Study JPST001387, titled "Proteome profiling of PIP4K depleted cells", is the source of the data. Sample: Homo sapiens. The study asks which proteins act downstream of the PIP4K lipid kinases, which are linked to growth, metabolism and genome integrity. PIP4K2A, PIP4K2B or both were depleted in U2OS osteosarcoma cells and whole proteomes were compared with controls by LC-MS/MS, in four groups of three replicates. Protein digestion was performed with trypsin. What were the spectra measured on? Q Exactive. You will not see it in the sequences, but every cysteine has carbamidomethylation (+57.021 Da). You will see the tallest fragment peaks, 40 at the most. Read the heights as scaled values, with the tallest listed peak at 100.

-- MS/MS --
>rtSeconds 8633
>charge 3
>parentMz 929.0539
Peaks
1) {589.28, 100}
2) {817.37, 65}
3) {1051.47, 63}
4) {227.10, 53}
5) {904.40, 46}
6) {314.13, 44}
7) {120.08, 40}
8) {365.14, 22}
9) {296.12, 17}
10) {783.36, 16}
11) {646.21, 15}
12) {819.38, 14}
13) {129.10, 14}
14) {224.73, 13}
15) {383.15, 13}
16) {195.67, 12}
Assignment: WDNDDMTDDIPESSLFSPMPSEEK (0.60)
Fragment matches: 120.08 (F immonium) | 129.10 (y1-18) | 227.10 (internal-PE) | 296.12 (internal-PES-18) | 314.13 (internal-PES) | 589.28 (y5) | 646.21 (b5) | 817.37 (y7) | 904.40 (y8) | 1051.47 (y9)